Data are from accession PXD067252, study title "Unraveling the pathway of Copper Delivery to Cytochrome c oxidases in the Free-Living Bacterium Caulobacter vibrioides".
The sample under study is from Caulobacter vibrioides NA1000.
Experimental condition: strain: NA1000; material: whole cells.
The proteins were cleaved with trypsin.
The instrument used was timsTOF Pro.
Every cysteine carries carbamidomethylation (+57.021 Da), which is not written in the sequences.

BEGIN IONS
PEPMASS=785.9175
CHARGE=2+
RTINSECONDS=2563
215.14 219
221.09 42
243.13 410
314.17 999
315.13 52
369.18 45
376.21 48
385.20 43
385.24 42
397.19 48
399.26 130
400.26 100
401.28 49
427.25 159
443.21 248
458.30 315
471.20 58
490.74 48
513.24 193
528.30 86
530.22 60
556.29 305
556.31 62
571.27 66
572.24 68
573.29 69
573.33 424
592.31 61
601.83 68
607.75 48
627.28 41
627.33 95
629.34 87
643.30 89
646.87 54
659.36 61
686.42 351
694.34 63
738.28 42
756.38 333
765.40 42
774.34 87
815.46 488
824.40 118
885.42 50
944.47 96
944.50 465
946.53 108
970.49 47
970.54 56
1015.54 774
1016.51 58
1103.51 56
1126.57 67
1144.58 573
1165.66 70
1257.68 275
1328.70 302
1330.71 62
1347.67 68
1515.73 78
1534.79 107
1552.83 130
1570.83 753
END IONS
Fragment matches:
- 215.14: a2
- 243.13: b2
- 314.17: b3
- 401.28: y3
- 427.25: b4
- 443.21: int EAIE
- 458.30: y4
- 528.30: a5
- 556.29: b5
- 556.31: y5-NH3
- 573.33: y5
- 627.33: b6
- 629.34: y11 2+
- 686.42: y6
- 756.38: b7
- 815.46: y7
- 885.42: b8
- 944.50: y8
- 1015.54: y9
- 1126.57: y10-H2O
- 1144.58: y10
- 1257.68: y11
- 1328.70: y12
- 1570.83: prec
Possible sequences: {"LEAIEAEELDGLLR": "very strong"}
Backbone bonds with an ion: 10 of 13 | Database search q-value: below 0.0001 | From protein: MmcQ/YjbR family DNA-binding protein (CCNA_03423, A0A0H3CBJ8) | Measured neutral mass: 1569.820 Da